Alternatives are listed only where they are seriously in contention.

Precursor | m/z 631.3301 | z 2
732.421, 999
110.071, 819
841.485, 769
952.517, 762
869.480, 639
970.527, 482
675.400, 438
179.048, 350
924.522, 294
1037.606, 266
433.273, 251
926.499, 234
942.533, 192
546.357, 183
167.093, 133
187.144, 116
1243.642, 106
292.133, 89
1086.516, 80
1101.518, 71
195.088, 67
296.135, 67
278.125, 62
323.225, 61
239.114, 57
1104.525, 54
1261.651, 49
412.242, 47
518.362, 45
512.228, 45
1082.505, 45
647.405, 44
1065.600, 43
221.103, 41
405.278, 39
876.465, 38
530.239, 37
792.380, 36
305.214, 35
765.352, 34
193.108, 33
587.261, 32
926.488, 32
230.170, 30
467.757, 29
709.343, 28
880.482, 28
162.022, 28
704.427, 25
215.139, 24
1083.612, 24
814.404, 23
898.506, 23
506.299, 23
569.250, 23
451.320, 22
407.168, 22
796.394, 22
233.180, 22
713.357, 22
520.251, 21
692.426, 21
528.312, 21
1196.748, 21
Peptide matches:
1. [TMTpro]-QIEGHTIC[Carbamidomethyl] (prob. 0.99)
Molecular formula: C47[13C]7H89N13[15N]2O17S; Monoisotopic mass: 1260.6457 Da; Precursor mass error: -0.1 ppm; Share of listed intensity explained: 79%; Bonds covered: 7 of 7; Neutral mass: 1260.646 Da; Peptide ends: one end was not made by the enzyme; Order taken from the database: none
Peak annotations: imm H (110.071) | GH-CO internal (167.093) | y1 (179.048) | TI-CO internal (187.144) | GH internal (195.088) | TI internal (215.139) | HT-H2O internal (221.103) | HT internal (239.114) | GHT-H2O internal (278.125) | y2 (292.133) | GHT internal (296.135) | whole tag (305.214) | a1 (405.278) | b1 (433.273) | y4-H2O (512.228) | a2 (518.362) | y4 (530.239) | b2 (546.357) | y5-H2O (569.250) | y5 (587.261) | a3 (647.405) | b3 (675.400) | a4 (704.427) | b4 (732.421) | a5 (841.485) | b5 (869.480) | a6 (942.533) | b6-H2O (952.517) | b6 (970.527) | b7-H2O (1065.600) | b7 (1083.612) | precursor (1261.651)

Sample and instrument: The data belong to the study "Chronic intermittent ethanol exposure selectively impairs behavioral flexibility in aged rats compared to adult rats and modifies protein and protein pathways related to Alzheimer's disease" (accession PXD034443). Sample: Rattus norvegicus. Conditions of this sample: material: hippocampus; time: aged (70 weeks old at start); tmt mix: ethanol gavage and water gavage rats; fraction: 15. The protein sample was treated with trypsin for digestion. The mass spectrometer used for acquisition was Q Exactive HF.